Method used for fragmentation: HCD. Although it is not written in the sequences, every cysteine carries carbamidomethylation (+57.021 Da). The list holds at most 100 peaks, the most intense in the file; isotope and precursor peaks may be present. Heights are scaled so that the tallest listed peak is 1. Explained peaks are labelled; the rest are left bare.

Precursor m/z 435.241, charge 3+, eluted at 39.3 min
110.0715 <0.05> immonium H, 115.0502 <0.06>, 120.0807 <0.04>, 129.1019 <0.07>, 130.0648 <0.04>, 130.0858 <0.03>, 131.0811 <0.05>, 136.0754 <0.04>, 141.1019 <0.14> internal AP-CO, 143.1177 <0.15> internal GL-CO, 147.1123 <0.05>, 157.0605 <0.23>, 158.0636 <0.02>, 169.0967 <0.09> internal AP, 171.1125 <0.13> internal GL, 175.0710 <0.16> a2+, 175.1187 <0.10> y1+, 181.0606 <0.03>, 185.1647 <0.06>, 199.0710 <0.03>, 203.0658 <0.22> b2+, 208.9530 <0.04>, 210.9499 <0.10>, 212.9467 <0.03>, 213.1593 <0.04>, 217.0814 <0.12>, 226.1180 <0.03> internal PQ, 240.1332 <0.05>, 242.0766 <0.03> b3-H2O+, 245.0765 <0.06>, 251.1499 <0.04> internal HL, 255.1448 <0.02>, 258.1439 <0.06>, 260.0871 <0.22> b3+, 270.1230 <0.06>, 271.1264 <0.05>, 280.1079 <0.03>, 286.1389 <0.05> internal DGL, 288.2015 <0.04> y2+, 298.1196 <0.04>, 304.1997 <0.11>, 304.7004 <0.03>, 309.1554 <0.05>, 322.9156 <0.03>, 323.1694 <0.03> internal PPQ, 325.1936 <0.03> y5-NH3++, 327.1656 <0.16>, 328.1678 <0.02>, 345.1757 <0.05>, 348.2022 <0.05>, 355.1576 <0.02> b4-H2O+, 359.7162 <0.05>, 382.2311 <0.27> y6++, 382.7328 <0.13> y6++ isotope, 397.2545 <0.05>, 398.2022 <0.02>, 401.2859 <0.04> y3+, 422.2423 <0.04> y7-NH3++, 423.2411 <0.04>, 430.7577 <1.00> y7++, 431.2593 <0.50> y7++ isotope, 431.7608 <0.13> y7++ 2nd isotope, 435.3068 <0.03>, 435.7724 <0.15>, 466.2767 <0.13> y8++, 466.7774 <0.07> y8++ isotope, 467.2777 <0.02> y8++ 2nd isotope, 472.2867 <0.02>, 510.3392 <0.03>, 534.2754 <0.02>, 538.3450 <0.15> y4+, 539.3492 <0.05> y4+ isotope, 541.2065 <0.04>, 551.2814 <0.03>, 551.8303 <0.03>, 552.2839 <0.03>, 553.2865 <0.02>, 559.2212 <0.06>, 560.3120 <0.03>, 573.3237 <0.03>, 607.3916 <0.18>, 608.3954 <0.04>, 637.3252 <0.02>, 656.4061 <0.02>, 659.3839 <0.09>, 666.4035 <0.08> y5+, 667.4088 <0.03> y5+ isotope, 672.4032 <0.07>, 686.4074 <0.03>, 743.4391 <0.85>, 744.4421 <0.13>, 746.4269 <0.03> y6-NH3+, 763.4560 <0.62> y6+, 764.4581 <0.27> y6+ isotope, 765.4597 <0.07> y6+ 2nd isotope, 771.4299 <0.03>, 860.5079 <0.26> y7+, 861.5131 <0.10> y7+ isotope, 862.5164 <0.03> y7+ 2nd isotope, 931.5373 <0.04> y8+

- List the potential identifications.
  SDGLAPPQHLIR
ID confidence: near certain, 99%